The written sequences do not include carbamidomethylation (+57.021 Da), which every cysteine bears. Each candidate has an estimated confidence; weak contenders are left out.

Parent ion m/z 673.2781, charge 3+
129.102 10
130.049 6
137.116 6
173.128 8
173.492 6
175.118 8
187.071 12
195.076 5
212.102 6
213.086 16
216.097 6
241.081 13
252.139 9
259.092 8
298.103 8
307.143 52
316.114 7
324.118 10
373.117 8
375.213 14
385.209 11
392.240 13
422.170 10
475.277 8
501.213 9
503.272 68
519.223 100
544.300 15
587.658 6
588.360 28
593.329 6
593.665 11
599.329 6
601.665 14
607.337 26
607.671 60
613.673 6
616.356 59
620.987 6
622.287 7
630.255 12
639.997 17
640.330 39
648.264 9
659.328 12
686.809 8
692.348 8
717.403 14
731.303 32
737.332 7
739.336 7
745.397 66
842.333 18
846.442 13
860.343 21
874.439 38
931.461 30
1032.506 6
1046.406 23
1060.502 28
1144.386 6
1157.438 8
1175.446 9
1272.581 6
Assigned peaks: {"y2": 307.143, "y3": 422.170, "y4": 519.223, "y5": 648.264, "y9": 1144.386, "b3": 375.213, "b4": 503.272, "b4++": 252.139, "b5": 616.356, "b6": 745.397, "b7": 874.439, "b8": 931.461, "b9": 1060.502, "y1-H2O": 129.102, "y4-H2O": 501.213, "y5-H2O": 630.255, "y6-H3PO4": 731.303, "y7-H3PO4": 860.343, "y9-H3PO4": 1046.406, "y10-H3PO4": 1175.446, "b5-NH3": 599.329, "b11-H3PO4": 1272.581, "a4": 475.277, "a5": 588.360, "a6": 717.403, "a7": 846.442, "a9": 1032.506, "EG internal": 187.071, "PD internal": 213.086, "EE-H2O internal": 241.081, "EE internal": 259.092, "EEG-H2O internal": 298.103, "EEG internal": 316.114, "PDC internal": 373.117}
Top candidate: RAFQLEEGEET[Phospho]EPDCK, probability 0.99
PTMs: phosphorylation on T11
Chemical formula: C80H125N22O35PS
Theoretical neutral mass: 2016.8136 Da
Mass error: -0.6 ppm
Intensity explained: 67%
Bond coverage: 11 of 15
From protein: Coilin (COIL, P38432)
Position in protein: 112-127

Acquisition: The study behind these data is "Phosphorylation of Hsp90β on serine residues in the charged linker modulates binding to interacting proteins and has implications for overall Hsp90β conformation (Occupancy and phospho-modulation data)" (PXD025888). Material from Homo sapiens was analysed. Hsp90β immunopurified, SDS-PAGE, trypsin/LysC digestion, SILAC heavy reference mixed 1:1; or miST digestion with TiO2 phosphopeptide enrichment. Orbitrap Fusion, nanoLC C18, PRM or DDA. Instrument used: Orbitrap Fusion.